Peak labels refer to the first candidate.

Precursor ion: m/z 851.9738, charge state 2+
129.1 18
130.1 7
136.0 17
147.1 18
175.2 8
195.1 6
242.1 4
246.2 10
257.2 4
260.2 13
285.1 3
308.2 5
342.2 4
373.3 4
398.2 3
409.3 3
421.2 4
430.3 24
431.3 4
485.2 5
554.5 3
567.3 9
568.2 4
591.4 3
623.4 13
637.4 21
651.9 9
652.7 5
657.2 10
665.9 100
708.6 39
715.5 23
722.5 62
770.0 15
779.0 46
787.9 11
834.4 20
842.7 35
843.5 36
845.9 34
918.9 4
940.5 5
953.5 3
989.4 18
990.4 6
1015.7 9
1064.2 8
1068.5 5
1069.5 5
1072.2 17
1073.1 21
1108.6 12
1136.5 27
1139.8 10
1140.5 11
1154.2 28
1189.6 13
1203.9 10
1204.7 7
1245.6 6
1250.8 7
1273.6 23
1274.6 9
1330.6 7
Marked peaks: 665.9 b11 2+; 722.5 b12 2+; 779.0 b13 2+; 1136.5 b9; 430.3 y4; 1273.6 b10; 637.4 b10 2+; 989.4 y8 or b8; 129.1 y1-H2O; 147.1 y1; 260.2 y2; 1108.6 a9; 567.3 y5; 1274.6 b10 M+1; 1330.6 b11; 1245.6 a10; 485.2 b4; 568.2 y5 M+1; 431.3 y4 M+1; 242.1 y2-H2O; 373.3 y3
Peptide: LTNRQTFQFHGILK
Estimated confidence: 99%
Molecular formula: C78H123N23O20
Error: +0.9 ppm
Intensity explained: 46%
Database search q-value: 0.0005
Precursor neutral mass: 1701.933 Da
Order not fixed by the main ion series: L1-R4, Q5-F9

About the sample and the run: The peptides result from digestion with trypsin. Fragmentation was carried out by HCD, with Orbitrap Fusion as the instrument. Fragment tolerance: 0.5 m/z.